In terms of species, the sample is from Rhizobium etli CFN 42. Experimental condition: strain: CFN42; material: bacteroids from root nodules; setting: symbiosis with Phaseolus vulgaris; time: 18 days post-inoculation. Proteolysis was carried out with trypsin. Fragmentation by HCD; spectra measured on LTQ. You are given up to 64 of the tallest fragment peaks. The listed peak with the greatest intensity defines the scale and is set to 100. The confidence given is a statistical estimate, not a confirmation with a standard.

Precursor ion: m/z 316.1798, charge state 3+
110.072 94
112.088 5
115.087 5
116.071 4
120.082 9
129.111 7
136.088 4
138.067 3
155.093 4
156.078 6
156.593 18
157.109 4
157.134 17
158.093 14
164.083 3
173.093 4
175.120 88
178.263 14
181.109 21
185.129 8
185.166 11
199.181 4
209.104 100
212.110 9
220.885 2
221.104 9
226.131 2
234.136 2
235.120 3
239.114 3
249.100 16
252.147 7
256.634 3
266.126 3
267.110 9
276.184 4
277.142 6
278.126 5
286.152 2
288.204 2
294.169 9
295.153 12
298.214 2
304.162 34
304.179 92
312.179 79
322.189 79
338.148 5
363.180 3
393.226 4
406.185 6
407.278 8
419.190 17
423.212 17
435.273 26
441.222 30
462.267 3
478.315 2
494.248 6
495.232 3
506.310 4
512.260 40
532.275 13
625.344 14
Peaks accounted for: 175.120 [y1 +R]; 312.179 [y2 +H]; 156.593 [y2^2]; 441.222 [y3 +E]; 512.260 [y4 +A]; 256.634 [y4^2]; 625.344 [y5 +L]; 209.104 [b2 +HA]; 322.189 [b3 +L]; 435.273 [b4 +L]; 506.310 [b5 +A]; 157.109 [y1-H2O]; 158.093 [y1-NH3]; 294.169 [y2-H2O]; 295.153 [y2-NH3]; 423.212 [y3-H2O]; 212.110 [y3-H2O^2]; 494.248 [y4-H2O]; 495.232 [y4-NH3]; 304.179 [b3-H2O]; 181.109 [a2]; 407.278 [a4]; 478.315 [a5]; 157.134 [int. AL-CO]; 185.129 [int. AL]; 239.114 [int. EH-CO]; 249.100 [int. EH-H2O]; 267.110 [int. EH]; 298.214 [int. ALL]; 338.148 [int. AEH]; 110.072 [imm(H)]; 112.088 [imm(R-NH3)]
Call: HALLAEHR
Assignment confidence: 0.99
Modifications: none; Formula: C41H67N15O11; Calculated mass: 945.5144 Da; Error: +3.3 ppm; Intensity explained: 80%; Bonds covered: 6 of 7; Order not shown by the fragments: H1-A2